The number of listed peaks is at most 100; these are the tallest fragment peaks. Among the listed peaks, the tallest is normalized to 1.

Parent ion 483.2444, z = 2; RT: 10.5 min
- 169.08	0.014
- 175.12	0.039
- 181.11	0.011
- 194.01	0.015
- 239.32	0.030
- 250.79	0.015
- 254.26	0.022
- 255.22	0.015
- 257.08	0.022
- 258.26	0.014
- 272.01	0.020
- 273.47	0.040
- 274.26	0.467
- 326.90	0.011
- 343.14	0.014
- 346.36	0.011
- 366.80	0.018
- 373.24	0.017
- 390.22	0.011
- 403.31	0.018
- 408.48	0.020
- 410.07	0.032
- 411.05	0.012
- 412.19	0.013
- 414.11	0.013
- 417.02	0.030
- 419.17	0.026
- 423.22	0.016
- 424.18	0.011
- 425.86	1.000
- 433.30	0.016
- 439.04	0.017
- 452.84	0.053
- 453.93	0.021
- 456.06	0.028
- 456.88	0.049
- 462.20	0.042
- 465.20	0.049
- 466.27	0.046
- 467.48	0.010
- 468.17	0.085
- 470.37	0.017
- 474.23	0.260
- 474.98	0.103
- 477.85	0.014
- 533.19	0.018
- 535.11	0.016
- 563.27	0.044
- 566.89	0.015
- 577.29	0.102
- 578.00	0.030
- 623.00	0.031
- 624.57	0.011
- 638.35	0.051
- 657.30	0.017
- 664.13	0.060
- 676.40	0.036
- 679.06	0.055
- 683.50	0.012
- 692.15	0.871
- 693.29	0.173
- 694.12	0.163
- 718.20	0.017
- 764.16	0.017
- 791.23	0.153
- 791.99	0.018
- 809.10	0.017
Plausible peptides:
* DRAGYEVR [95%]
Mods: none; Calculated monoisotopic mass: 964.4726 Da; Mass error: +1.7 ppm; Share of listed intensity explained: 64%; Bonds covered: 4 of 7; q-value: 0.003; Protein: DNA-directed RNA polymerase subunit beta (rpoB, A0A2T5IJE2); Protein positions: 501-508; Protein's organism: Trichococcus patagoniensis
Peak labels: 175.12 -> y1, 274.26 -> y2, 425.86 -> y7++, 563.27 -> b5, 692.15 -> b6, 791.23 -> b7, 257.08 -> y2-NH3, 474.23 -> prec-H2O++, 693.29 -> b6 iso1

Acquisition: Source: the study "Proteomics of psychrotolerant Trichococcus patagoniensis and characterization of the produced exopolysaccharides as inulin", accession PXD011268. Organism: Trichococcus patagoniensis. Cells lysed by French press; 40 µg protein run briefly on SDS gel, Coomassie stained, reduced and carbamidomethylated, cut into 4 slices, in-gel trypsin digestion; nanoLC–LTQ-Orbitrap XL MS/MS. Conditions of this sample: strain: DSM 18806T; material: cells; treatment: growth at 0 °C; extract: French press lysate, in-gel tryptic digest; fraction: gel slice a. The protein sample was treated with trypsin for digestion. How were the ions fragmented? By CID. The fragment scans are low resolution (about ±0.5 m/z).